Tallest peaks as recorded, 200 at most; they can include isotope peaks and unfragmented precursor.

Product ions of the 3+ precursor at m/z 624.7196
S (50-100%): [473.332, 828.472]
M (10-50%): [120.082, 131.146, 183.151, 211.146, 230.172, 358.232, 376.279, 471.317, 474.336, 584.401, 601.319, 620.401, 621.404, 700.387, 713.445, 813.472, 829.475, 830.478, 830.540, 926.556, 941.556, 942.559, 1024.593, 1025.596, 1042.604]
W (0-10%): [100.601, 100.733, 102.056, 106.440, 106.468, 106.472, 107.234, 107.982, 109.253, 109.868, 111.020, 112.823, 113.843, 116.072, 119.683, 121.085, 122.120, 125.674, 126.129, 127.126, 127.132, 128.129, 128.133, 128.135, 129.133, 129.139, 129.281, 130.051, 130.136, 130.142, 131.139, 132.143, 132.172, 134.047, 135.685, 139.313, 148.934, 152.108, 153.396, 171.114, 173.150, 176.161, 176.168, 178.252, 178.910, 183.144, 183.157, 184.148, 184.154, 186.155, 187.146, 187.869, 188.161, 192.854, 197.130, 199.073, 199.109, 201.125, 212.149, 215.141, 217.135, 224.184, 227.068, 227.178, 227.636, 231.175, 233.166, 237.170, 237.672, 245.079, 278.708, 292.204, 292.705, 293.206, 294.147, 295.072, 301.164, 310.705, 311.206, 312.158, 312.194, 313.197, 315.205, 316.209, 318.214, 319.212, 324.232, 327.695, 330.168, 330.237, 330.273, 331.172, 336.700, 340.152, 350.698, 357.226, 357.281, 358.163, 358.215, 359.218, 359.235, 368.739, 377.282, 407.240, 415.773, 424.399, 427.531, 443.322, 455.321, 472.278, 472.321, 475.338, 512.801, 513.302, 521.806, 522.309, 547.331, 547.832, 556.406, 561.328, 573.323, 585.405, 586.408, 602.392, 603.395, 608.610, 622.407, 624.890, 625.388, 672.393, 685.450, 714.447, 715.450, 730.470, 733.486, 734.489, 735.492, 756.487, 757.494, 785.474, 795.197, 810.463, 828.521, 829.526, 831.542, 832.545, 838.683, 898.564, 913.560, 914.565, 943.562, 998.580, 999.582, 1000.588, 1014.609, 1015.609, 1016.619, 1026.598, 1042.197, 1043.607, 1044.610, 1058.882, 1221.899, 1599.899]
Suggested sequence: [+229.1629]-QLLEDLTPLFPK[+229.1629]
Estimated confidence: very strong, 99%
Alternative assignments: none in contention
Modifications: a TMT 6/10/11-plex tag on the N-terminus and a TMT 6/10/11-plex tag on K12 | Formula: C83[13C]8H148N16[15N]2O23 | Monoisotopic mass: 1871.1174 Da | Bond coverage: 11 of 11
Peak identities:
376.279  y1
473.332  y2
237.170  y2 2+
620.401  y3
310.705  y3 2+
733.486  y4
830.540  y5
415.773  y5 2+
358.232  b1
471.317  b2
584.401  b3
713.445  b4
828.472  b5
941.556  b6
1042.604  b7
455.321  y2-H2O
602.392  y3-H2O
810.463  b5-H2O
1024.593  b7-H2O
330.237  a1
443.322  a2
556.406  a3
685.450  a4
913.560  a6
1014.609  a7
171.114  internal TP-CO
183.151  internal PL-CO
187.146  internal LT-CO
197.130  internal LT-H2O
199.109  internal TP
211.146  internal PL
215.141  internal LT
227.068  internal ED-H2O
227.178  internal LL
245.079  internal ED
312.158  internal DLT-H2O
312.194  internal LTP
330.168  internal DLT
340.152  internal LED-H2O
358.163  internal LED
358.215  internal PLF
102.056  immonium E
120.082  immonium F
230.172  tag ion
126.129  tag reporter
127.126  tag reporter
127.132  tag reporter
128.129  tag reporter
128.133  tag reporter
128.135  tag reporter
129.133  tag reporter
129.139  tag reporter
130.136  tag reporter
130.142  tag reporter
131.139  tag reporter
131.146  tag reporter
121.085  immonium F iso1
132.143  tag reporter iso1
184.154  internal PL-CO iso1
212.149  internal PL iso1
231.175  tag ion iso1
237.672  y2 2+ iso1
311.206  y3 2+ iso1
359.218  internal PLF iso1
359.235  b1 iso1
377.282  y1 iso1
472.321  b2 iso1
474.336  y2 iso1
475.338  y2 iso2
585.405  b3 iso1
586.408  b3 iso2
603.395  y3-H2O iso1
621.404  y3 iso1
622.407  y3 iso2
714.447  b4 iso1
715.450  b4 iso2
734.489  y4 iso1
735.492  y4 iso2
829.475  b5 iso1
830.478  b5 iso2
831.542  y5 iso1
832.545  y5 iso2
914.565  a6 iso1
942.559  b6 iso1
943.562  b6 iso2
1015.609  a7 iso1
1016.619  a7 iso2
1025.596  b7-H2O iso1
1026.598  b7-H2O iso2
1043.607  b7 iso1
1044.610  b7 iso2

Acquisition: In terms of species, the sample is from Desulfitobacterium hafniense DCB-2. Conditions of this sample: strain: DCB-2; material: cells; extract: OFF-Gel peptide fraction; fraction: 02. The digest was prepared with trypsin. These are HCD spectra acquired on Orbitrap Fusion Lumos.